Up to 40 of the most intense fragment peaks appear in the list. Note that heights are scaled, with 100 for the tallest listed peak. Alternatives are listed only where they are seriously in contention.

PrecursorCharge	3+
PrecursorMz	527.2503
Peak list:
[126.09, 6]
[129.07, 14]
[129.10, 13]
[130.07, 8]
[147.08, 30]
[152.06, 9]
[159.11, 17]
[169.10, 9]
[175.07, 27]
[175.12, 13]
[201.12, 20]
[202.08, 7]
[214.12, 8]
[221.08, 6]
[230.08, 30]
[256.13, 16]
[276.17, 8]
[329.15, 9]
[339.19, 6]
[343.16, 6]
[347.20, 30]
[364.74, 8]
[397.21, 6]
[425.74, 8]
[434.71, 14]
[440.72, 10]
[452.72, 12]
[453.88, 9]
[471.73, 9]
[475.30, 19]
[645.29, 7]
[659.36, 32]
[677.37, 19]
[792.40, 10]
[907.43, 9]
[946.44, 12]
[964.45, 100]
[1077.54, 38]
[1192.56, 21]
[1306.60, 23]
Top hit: SSVNDIGDDW[+15.9949]KATR (confidence 90%)
Protein: Avidin (AVD, P02701)
Organism: Gallus gallus
Neutral mass: 1578.729 Da
Stretches of unproven order: none
Marked peaks: 147.08 a2; 175.07 b2; 175.12 y1; 202.08 int(ND-CO); 214.12 int(VN); 230.08 int(ND); 256.13 b3-H2O; 276.17 y2; 329.15 int(VND); 339.19 y5 2+; 343.16 int(NDI); 347.20 y3; 475.30 y4; 645.29 y11-NH3 2+; 659.36 y5-H2O; 677.37 y5; 792.40 y6; 907.43 y7; 946.44 y8-H2O; 964.45 y8; 1077.54 y9; 1192.56 y10; 1306.60 y11

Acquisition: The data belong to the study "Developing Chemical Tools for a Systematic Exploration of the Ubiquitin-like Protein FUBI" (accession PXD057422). The material is from Homo sapiens. The digesting enzyme was trypsin. These spectra were measured on Orbitrap Exploris 480. Processing: isotope clusters collapsed and converted to charge 1; other peaks left as measured.